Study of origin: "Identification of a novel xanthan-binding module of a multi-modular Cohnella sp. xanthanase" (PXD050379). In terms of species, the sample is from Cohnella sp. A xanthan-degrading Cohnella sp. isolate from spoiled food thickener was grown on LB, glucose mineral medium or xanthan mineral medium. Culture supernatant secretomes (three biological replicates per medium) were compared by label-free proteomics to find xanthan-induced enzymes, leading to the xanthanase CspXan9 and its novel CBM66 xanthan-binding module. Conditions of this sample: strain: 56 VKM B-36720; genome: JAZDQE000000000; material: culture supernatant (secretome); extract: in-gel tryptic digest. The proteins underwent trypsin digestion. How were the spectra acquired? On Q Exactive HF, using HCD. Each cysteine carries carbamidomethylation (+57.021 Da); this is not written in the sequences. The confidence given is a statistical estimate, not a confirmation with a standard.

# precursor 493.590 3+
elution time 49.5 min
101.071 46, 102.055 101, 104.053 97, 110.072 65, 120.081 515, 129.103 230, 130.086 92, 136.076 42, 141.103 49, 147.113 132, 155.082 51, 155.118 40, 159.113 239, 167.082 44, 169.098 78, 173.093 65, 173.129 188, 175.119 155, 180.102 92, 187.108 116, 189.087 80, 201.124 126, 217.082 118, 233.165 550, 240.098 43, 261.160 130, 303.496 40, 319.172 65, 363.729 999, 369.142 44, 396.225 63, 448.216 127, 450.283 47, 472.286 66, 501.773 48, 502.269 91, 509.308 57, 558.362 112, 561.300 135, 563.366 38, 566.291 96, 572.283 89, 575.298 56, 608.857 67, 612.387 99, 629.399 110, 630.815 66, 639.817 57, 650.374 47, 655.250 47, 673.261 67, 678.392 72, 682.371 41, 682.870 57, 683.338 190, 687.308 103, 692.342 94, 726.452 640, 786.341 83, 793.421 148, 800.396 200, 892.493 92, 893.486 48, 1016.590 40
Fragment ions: y_1 175.119, y_3 450.283, y_4 563.366, y_5 678.392, y_6 793.421, y_7 892.493, y_9^2+ 575.298, y_10^2+ 639.817, y_11^2+ 683.338, b_2 201.124, y_8-H2O^2+ 501.773, y_8-NH3^2+ 502.269, y_9-H2O^2+ 566.291, y_10-H2O^2+ 630.815, a_2 173.129, Imm-Q 101.071, Imm-E 102.055, Imm-F 120.081
Call: LSEEQVDDLFKR
Posterior probability: 0.99
Elemental formula: C64H103N17O23; Matched intensity: 27%; Bond coverage: 9 of 11; Observed mass: 1477.748 Da